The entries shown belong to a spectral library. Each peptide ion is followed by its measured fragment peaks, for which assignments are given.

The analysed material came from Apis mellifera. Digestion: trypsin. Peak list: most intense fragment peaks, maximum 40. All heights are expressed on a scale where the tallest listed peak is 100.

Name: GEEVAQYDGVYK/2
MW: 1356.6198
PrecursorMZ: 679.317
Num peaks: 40
72.080 11 imm(V)
84.064 13
89.071 5
101.076 4
102.056 20 imm(E)
124.038 5
129.101 8 y1-H2O
130.085 4 y1-NH3
136.076 8 imm(Y)
141.068 35
147.113 14 y1
159.076 38 a2
183.114 15
187.072 100 b2
200.102 13 int(AQ)
201.125 10 int(EV-CO)
229.119 5 int(EV)
272.131 7
292.161 4 y2-H2O
299.175 4 int(VAQ)
310.174 22 y2
316.114 34 b3
336.119 7 int(YDG)
407.191 7
415.185 5 b4
435.192 5 int(YDGV)
447.153 4
466.267 19 y4
500.220 4
535.220 4
546.228 5
581.294 10 y5
634.281 4
744.357 21 y6
745.349 4 y6 M+1
855.394 8 y7-NH3
872.416 9 y7
943.451 37 y8
944.442 7 y8 M+1
1042.520 8 y9
Confidence: very high, 99%

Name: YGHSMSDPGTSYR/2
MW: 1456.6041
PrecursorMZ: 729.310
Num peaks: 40
86.092 4
110.072 52 imm(H)
136.077 9 imm(Y)
138.069 6
147.112 5
175.119 6 y1
178.058 6
185.123 5
195.084 9 int(GH)
221.092 4 b2
225.097 14 int(HS)
275.175 4
322.194 5
330.141 4
340.140 14 b3-H2O
358.149 17 b3
427.162 4 b4-H2O
445.191 10 b4
501.216 4
540.162 4
558.204 11 b5-H2O
610.253 12 y11-H2O^2+
610.769 8 y11-NH3^2+
619.269 19 y11^2+
620.305 7
639.279 4 y12-NH3^2+
680.334 100 y6
690.665 4
720.306 8 p-H2O^2+
756.306 4
778.289 13 b7
795.356 5 y7
860.406 4
882.388 8 y8
958.889 4
972.883 5
1013.433 10 y9
1082.462 5 y10-H2O
1100.454 23 y10
1101.429 5
Confidence: very high, 99%

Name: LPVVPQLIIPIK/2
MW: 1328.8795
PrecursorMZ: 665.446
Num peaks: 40
72.085 14
86.099 15 imm(L/I)
126.052 12
130.085 15 y1-NH3
147.116 9 y1
169.131 35
171.150 17
183.142 18 a2
197.129 85
211.145 37 b2
226.121 57
241.147 14
260.354 9
292.203 12 b3-H2O
296.203 31 int(PVV)
310.220 60 b3
339.203 11 int(PQL)
355.240 10 int(QLI)
357.261 14 y3
358.226 31
364.265 11
381.301 42
452.299 26 int(PQLI)
456.525 45
470.339 76 y4
493.878 35
497.284 16
501.253 18
519.317 14
548.351 38
641.322 10
747.496 21 b7
862.568 11
921.620 100 y8
922.564 44
1012.595 15
1020.683 18 y9
1119.720 28 y10
1120.755 23
1180.533 15
Confidence: very high, 99%